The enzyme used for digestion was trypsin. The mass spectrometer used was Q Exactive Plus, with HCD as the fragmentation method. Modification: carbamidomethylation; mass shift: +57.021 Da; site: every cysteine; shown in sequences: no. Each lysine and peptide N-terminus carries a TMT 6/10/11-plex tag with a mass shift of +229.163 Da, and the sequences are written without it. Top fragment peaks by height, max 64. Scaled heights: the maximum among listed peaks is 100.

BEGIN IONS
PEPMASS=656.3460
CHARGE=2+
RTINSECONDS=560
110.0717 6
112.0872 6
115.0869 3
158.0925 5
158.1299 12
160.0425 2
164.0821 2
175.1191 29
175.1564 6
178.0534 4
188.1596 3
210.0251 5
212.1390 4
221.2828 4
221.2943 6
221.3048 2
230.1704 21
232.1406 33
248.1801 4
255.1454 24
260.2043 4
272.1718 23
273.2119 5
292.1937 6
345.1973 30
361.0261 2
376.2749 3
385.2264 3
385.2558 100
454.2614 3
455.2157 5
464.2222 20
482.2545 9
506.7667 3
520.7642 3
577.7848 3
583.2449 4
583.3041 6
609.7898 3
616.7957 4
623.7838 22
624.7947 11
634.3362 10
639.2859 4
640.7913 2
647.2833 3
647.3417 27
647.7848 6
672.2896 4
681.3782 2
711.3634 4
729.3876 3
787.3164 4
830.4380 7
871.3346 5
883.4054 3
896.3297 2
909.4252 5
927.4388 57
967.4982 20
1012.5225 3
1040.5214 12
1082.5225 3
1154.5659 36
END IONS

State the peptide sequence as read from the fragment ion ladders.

The precursor at m/z 656.3460, charge 2+, has a neutral mass of 1310.677 Da.

Series: y; read from: C-terminus; start: water plus a proton (19.018):
y1 175.1191: +156.1013 = R
y2 272.1718: +97.0527 = P
y3 385.2558: +113.0840 = L/I
y? 729.3876: +344.1318 = a gap (residues unknown)
y? 830.4380: +101.0504 = T
y? 967.4982: +137.0602 = H
How far from the last y ion to MH+? 344.19 = D with the terminal +229.16

b series, N-terminal residue first, counted from a proton (1.007):
b1 345.1973: +344.1900 = D with the terminal +229.16
b2 482.2545: +137.0572 = H
b3 583.3041: +101.0496 = T
b4 711.3634: +128.0593 = Q
b6 927.4388: +216.0754 = tentatively D + T, or E + S, order unknown
b7 1040.5214: +113.0826 = L/I
Going from the last b ion to the whole peptide (MH+ minus water): 253.15 = tentatively P + R, order unknown

Reading, N- to C-terminus: DHTQ<216.0754>LPR (unresolved stretches are given as masses). Each L may be isoleucine.

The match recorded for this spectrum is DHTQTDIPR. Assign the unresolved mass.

216.0754 = TD (calculated 216.075)
Peptide mass: 1310.678 Da (calculated).

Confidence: 99%
Annotated peaks: 110.0717 [imm. H]; 112.0872 [imm. R-NH3]; 158.0925 [y1-NH3]; 175.1191 [y1]; 230.1704 [whole tag]; 255.1454 [y2-NH3]; 272.1718 [y2]; 345.1973 [b1]; 385.2558 [y3]; 454.2614 [a2]; 455.2157 [b6-H2O++]; 464.2222 [b6++]; 482.2545 [b2]; 520.7642 [b7++]; 583.3041 [b3]; 647.3417 [precursor-H2O++]; 711.3634 [b4]; 729.3876 [y6]; 830.4380 [y7]; 909.4252 [b6-H2O]; 927.4388 [b6]; 967.4982 [y8]; 1012.5225 [a7]; 1040.5214 [b7]